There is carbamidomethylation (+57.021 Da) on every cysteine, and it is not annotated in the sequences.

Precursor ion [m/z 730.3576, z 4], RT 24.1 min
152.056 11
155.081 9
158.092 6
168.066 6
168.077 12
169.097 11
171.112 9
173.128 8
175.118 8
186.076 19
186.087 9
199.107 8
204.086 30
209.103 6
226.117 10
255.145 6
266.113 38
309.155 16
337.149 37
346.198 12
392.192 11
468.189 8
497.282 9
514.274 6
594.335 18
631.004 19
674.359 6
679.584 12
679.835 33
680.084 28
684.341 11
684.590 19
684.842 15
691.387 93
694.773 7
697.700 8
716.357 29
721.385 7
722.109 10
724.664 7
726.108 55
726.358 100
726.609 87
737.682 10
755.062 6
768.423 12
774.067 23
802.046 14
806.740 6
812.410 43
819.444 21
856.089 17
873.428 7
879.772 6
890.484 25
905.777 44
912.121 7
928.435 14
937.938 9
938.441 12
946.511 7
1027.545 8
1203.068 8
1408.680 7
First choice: [-17.0265]-QGPAM[+15.9949]DGTAAEPRPGAGSLQHAQPPPQPR (fairly confident) / [-17.0265]-QGPAMDGTAAEPRP[+15.9949]GAGSLQHAQPPPQPR (doubtful)
Same sequence; the site is what is uncertain.
Formula: C123H192N40O41S
Share of listed intensity explained: 39%
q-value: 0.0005
Residues the ladder does not order: Q1-P3, A10-E11, P12-Q20, P26-P28
Ion assignments, taking the likeliest candidate: 155.081: int. GP | 158.092: y(1)-NH3+ | 169.097: int. PA | 175.118: y(1)+ | 186.087: int. GAG | 209.103: int. HA | 226.117: int. QP | 255.145: y(2)-NH3+ | 266.113: b(3)+ | 309.155: a(4)+ | 337.149: b(4)+ | 346.198: y(6)++ | 497.282: y(4)+ | 514.274: y(9)++ | 594.335: y(5)+ | 631.004: y(18)+++ | 674.359: y(6)-NH3+ | 691.387: y(6)+ | 697.700: y(20)+++ | 721.385: y(21)+++ | 755.062: y(22)+++ | 774.067: y(23)+++ | 812.410: y(24)+++ | 819.444: y(7)+ | 890.484: y(8)+ | 1027.545: y(9)+

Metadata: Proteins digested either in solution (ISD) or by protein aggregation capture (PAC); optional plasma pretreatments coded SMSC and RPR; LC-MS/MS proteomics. Protease: trypsin. How were the ions fragmented? By HCD.